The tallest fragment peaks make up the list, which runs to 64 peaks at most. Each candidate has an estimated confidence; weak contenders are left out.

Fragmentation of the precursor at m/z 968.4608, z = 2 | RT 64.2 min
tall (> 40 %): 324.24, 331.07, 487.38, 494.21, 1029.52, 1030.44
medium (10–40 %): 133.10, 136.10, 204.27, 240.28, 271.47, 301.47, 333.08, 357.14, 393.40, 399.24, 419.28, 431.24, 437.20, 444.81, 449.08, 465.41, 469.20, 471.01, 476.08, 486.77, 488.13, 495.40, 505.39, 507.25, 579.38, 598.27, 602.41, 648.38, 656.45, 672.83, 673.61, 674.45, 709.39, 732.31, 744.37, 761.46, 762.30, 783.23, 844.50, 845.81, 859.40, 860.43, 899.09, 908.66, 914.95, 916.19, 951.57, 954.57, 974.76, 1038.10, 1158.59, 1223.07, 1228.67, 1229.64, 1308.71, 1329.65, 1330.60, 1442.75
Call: GIC(cam)YLTAQGLDAADGPEGK, very high, 99%
Calculated monoisotopic mass: 1934.9044 Da
Mass error: +1.4 ppm
Intensity explained: 47%
Bond coverage: 13 of 18
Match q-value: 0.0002
From protein: 3-methylmercaptopropionyl-CoA dehydrogenase (KEC54_23040, A0AAX3WFE2)
Residues: 353-371
Species: Methylorubrum extorquens
Order not shown by the fragments: G1-C3, A7-Q8, G15-P16, G18-K19
Explained peaks:
ion	m/z
imm(Y)	136.10
y2	204.27
b3	331.07
y3	333.08
b4-H2O	476.08
y10^2	486.77
y5	487.38
b4	494.21
b4 13C	495.40
a5 or y12^2	579.38
y6	602.41
y7-NH3 or y14-H2O^2	656.45
y7	673.61
y7 13C	674.45
y8	744.37
b7-H2O	761.46
y9	859.40
y10-H2O	954.57
y11	1029.52
y11 13C	1030.44
y13	1228.67
y14	1329.65
y15	1442.75

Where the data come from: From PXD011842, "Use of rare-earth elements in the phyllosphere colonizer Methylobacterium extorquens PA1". The sample originates from Methylorubrum extorquens PA1. Conditions of this sample: strain: PA1; material: bacterial cells. The protease here was trypsin. Which instrument and fragmentation? Orbitrap Fusion and HCD. Low-resolution MS/MS; allow 0.5 m/z on fragment masses.